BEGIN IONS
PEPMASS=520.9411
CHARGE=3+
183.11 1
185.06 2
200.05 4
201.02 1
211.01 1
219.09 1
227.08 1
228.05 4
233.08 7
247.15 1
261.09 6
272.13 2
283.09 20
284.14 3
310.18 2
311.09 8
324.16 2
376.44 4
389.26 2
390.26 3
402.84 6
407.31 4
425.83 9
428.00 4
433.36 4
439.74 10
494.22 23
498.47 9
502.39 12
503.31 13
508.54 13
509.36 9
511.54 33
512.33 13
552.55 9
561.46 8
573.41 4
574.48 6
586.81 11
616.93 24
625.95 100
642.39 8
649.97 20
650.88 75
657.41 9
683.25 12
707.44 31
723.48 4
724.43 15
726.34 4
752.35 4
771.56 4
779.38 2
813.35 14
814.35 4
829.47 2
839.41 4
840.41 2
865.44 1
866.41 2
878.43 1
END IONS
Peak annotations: y2 +ER[Label:13C(6)] 310.18; y5 +EDE 683.25; y9 2+ 586.81; y10 2+ +Q 650.88; y11 2+ +F 724.43; b2 +LF 261.09; b3 +Q 389.26; b6 +DR[Label:13C(6)]L 779.38; b6 2+ 390.26; b10 2+ 625.95; a2 233.08
Ranked matches:
  LFQDR[Label:13C(6)]LVEDEER[Label:13C(6)] | high
Mods: a heavy SILAC label on R5 and a heavy SILAC label on R12
Elemental formula: C54[13C]12H105N19O24
Calculated mass: 1559.7982 Da
Mass error: +2.1 ppm
Bond coverage: 6 of 11
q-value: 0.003
Source protein: Cytoplasmic dynein 1 heavy chain 1 (DYNC1H1, Q14204)
Taxon: Homo sapiens
Order not shown by the fragments: D4-L6, E8-E10, E11-R12

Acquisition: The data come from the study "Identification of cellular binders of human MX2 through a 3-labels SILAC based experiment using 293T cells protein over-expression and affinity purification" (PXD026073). The sample material stems from Homo sapiens. Experimental condition: strain: 293T; material: cell lysate; extract: streptavidin affinity purification. The protease used was trypsin. Instrument of acquisition: LTQ Orbitrap Velos. Fragments were measured at unit resolution, so match them within 0.5 m/z.